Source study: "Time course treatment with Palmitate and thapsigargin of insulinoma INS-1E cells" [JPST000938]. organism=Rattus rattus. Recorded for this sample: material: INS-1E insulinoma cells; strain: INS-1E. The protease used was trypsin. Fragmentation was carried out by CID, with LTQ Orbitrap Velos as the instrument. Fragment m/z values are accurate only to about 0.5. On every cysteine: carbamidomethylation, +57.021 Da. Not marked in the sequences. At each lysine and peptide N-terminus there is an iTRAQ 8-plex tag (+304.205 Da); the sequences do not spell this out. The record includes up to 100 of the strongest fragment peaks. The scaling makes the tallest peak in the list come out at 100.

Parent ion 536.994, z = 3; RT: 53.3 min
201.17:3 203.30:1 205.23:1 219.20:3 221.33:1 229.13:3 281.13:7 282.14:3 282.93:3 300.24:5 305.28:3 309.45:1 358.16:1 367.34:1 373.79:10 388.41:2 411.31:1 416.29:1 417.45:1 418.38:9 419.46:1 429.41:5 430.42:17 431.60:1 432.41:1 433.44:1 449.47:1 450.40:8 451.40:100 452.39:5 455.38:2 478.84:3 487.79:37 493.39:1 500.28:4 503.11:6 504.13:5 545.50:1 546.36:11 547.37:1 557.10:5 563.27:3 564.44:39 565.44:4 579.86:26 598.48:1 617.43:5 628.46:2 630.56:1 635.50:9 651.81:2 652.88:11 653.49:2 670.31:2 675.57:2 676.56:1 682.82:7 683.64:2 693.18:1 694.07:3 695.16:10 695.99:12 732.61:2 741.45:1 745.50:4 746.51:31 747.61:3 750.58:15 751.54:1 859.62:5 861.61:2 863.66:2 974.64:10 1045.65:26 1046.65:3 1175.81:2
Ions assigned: 373.79: b4²⁺; 418.38: b1; 419.46: b1+i; 430.42: b5²⁺; 451.40: y1; 452.39: y1+i; 478.84: b6-H2O²⁺; 487.79: b6²⁺; 546.36: b2; 547.37: b2+i; 564.44: y2; 565.44: y2+i; 579.86: b8²⁺; 617.43: b3; 635.50: y3; 746.51: b4; 747.61: b4+i; 750.58: y4; 751.54: y4+i; 859.62: b5; 863.66: y5; 974.64: b6; 1045.65: b7
Proposed peptide: LQAEIDALK 0.90
PTMs: only the fixed ones; Formula: C58[13C]14H125N17[15N]2O21; Calculated mass: 1607.9708 Da; Bonds covered: 8 of 8; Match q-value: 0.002; Order taken from the database: none